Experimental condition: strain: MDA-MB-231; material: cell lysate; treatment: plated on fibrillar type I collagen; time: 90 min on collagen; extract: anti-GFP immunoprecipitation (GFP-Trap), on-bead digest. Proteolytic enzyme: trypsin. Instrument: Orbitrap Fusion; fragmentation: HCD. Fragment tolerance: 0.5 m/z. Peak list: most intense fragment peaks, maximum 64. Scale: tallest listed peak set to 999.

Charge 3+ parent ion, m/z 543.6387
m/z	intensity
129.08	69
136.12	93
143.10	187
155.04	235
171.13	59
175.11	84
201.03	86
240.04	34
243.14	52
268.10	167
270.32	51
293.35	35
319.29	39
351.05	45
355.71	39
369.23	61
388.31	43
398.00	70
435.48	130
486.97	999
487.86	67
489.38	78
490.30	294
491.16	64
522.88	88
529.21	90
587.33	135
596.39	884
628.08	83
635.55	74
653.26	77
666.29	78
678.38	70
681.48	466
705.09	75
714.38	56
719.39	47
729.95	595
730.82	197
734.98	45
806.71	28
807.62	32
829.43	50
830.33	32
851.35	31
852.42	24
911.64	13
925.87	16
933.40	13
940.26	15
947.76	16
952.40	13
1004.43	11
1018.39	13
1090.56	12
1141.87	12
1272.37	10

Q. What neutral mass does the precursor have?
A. 1627.894 Da. Working: subtract the proton mass 1.00728 from the m/z, then multiply by 3.

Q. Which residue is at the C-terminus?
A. Residue: arginine (R).

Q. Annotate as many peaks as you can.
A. 175.11 is y1, 369.23 is y3, 490.30 is y8++, 596.39 is y10++, 398.00 is y10+++, 681.48 is y12++, 729.95 is y13++, 486.97 is y13+++, 171.13 is b2, 268.10 is b3, 587.33 is y10-H2O++, 143.10 is a2, 240.04 is a3

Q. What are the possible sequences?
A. GIPGLPDGRFHLPPR
Chance of being right: 98%
Other candidates: -

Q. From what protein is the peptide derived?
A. Multifunctional protein CAD (CAD, P27708), residues 1840 to 1854.

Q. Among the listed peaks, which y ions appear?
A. y1, y3, y8, y10, y12 and y13.